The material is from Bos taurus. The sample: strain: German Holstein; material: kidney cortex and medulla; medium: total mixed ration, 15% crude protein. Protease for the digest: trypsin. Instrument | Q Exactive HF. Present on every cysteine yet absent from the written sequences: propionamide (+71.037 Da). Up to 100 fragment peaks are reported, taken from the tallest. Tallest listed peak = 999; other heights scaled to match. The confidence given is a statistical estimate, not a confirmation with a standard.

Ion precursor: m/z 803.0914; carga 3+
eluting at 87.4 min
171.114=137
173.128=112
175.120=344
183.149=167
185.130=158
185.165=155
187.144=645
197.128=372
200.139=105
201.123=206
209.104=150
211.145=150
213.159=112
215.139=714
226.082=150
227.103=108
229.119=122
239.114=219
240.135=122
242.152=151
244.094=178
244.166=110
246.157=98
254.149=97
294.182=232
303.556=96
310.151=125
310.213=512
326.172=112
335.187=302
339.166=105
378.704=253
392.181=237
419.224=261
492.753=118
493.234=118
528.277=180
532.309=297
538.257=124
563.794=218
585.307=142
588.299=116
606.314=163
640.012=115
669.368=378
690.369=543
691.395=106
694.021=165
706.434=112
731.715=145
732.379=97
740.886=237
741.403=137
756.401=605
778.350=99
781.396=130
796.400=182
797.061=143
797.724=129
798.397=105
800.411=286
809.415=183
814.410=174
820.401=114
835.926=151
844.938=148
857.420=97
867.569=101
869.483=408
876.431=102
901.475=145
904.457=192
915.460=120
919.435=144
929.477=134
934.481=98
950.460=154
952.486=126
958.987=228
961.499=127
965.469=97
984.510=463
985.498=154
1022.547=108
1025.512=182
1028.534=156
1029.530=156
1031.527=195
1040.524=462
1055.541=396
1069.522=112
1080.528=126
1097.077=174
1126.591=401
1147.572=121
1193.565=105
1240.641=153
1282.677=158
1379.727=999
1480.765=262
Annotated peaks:
mz,ion
175.120,y1
419.224,y3
532.309,y4
669.368,y5
335.187,y5 2+
756.401,y6
378.704,y6 2+
869.483,y7
984.510,y8
492.753,y8 2+
1055.541,y9
528.277,y9 2+
1126.591,y10
563.794,y10 2+
1282.677,y12
1379.727,y13
690.369,y13 2+
1480.765,y14
740.886,y14 2+
809.415,y15 2+
844.938,y16 2+
901.475,y17 2+
958.987,y18 2+
1040.524,y19 2+
694.021,y19 3+
1097.077,y20 2+
731.715,y20 3+
1147.572,y21 2+
215.139,b2
606.314,b5
1028.534,b9
732.379,y14-NH3 2+
800.411,y15-H2O 2+
835.926,y16-H2O 2+
1031.527,y19-H2O 2+
197.128,b2-H2O
310.213,b3-H2O
588.299,b5-H2O
929.477,b18-H2O 2+
187.144,a2
171.114,internal VA
173.128,internal LS-CO
185.130,internal IA
201.123,internal LS
209.104,internal AH
229.119,internal DI
239.114,internal HT
242.152,internal VAA
254.149,internal PGV
310.151,internal AHT
392.181,internal LYD
1029.530,b9 M+1
Putative IDs:
#1 LTLYDIAHTPGVAADLSHIE[Methyl]TR: fairly high
Elemental formula: C107H171N29O34
Monoisotopic mass: 2406.2543 Da
Mass error: -0.8 ppm
Share of listed intensity explained: 69%
Bonds covered: 19 of 21
From protein: Malate dehydrogenase, mitochondrial (MDH2, Q32LG3)
Residues: 53-74
Taxon: Bos taurus
Stretches of unproven order: G11-V12, E20-T21